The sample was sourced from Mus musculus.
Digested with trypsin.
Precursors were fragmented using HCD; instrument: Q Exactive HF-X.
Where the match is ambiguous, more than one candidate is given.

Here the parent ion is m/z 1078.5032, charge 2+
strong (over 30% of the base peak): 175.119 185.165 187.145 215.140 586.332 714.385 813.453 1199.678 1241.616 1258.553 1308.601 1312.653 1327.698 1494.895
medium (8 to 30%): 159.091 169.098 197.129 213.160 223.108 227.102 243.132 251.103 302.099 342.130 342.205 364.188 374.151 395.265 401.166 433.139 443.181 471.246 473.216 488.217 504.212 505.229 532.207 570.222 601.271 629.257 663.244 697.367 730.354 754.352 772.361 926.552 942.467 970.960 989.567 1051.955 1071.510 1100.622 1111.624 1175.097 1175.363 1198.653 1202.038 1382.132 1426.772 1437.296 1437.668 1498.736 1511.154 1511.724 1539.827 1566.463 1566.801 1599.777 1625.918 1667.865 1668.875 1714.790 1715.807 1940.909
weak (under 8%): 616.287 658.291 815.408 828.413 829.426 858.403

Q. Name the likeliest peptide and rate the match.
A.
1. SQPEDTWAGLEGISFSEFR (0.99)

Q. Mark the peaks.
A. imm. W = 159.091; y1 = 175.119; y6-H2O = 754.352; y6 = 772.361; y8 = 942.467; y17++ = 970.960; y9 = 1071.510; y11 = 1241.616; y12 = 1312.653; y13 = 1498.736; y14 = 1599.777; y15 = 1714.790; y15 M+1 = 1715.807; y17 = 1940.909

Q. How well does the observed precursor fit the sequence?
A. That is an error of +2.8 ppm, since the calculated m/z is 1078.5002.

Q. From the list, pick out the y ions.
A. y1, y6, y8, y9, y11, y12, y13, y14, y15 and y17.

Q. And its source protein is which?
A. E3 ubiquitin-protein ligase RNF213 (Rnf213, E9Q555), residues 686 to 704.